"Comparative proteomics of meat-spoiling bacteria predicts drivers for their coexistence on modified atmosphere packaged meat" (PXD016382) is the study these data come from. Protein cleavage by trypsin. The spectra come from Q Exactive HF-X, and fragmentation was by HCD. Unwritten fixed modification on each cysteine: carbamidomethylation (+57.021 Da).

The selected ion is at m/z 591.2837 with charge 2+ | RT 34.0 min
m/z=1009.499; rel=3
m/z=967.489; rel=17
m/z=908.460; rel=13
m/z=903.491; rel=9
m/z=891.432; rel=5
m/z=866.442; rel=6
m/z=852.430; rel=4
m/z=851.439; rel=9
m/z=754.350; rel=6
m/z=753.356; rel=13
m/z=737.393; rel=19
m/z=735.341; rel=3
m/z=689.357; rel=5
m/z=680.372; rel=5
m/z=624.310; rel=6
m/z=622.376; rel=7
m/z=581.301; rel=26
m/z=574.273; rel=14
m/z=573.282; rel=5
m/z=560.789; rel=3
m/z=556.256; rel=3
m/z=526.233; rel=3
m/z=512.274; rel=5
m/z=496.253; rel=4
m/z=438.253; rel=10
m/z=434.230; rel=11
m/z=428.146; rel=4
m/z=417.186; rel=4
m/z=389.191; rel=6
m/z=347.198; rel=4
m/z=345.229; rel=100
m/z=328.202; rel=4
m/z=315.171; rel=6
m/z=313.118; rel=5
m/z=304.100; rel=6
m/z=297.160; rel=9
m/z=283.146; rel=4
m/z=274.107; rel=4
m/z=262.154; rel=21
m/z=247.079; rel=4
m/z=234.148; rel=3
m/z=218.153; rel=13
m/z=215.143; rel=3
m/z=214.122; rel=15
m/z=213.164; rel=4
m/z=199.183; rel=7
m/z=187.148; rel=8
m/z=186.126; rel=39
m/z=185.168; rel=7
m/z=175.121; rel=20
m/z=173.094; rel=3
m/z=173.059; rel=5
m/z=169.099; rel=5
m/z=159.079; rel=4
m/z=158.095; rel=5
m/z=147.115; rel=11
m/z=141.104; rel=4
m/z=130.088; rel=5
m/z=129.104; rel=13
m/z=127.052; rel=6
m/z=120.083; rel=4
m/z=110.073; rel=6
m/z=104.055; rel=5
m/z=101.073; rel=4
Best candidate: GDTGNGVFSEAK (almost certain)
Modifications: none; Molecular formula: C49H76N14O20; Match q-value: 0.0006; Peptide ends: one end was not made by the enzyme
Peak assignments: 581.301 (y5); 737.393 (y7); 218.153 (y2); 129.104 (y1-H2O); 908.460 (y9); 147.115 (y1); 434.230 (y4); 851.439 (y8); 173.059 (b2); 680.372 (y6); 313.118 (b4-H2O); 891.432 (y9-NH3); 130.088 (y1-NH3); 428.146 (b5-NH3); 496.253 (y10-H2O++); 347.198 (y3); 274.107 (b3); 120.083 (immonium F)